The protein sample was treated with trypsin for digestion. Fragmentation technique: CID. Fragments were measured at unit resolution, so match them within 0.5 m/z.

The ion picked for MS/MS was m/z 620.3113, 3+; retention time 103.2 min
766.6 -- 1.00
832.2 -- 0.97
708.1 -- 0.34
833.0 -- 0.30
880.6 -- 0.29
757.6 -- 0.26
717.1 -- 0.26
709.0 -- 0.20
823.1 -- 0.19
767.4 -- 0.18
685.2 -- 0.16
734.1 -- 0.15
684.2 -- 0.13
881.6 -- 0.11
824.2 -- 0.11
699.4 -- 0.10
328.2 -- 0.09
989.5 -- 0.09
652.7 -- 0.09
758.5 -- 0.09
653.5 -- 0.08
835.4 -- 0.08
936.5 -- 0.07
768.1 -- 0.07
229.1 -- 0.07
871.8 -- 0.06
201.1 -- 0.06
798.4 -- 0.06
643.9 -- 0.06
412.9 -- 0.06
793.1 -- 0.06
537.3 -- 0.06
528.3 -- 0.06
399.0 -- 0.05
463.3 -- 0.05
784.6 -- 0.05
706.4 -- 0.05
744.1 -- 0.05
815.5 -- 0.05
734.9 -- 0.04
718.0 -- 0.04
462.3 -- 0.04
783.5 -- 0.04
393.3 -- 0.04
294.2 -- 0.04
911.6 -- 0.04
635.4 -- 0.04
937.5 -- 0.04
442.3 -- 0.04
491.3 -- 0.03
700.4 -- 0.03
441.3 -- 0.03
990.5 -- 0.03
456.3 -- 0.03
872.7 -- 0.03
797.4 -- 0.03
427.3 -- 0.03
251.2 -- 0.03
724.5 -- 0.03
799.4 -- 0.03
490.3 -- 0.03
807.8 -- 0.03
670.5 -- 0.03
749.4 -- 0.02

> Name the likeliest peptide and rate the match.
VPMVQC[Carbamidomethyl]AHTEALEVFK
Estimated probability: 99%
Close rivals: n/a

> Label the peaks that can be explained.
294.2 is y2+ | 328.2 is b3+ | 393.3 is y3+ | 427.3 is b4+ | 462.3 is b8++ | 635.4 is y5+ | 652.7 is y11++ | 706.4 is y6+ | 708.1 is y12-H2O++ | 717.1 is y12++ | 734.1 is b13++ | 757.6 is y13-H2O++ | 766.6 is y13++ | 783.5 is b14++ | 823.1 is y14-H2O++ | 832.2 is y14++ | 835.4 is y7+ | 880.6 is y15++ | 936.5 is y8+ | 937.5 is y8+ M+1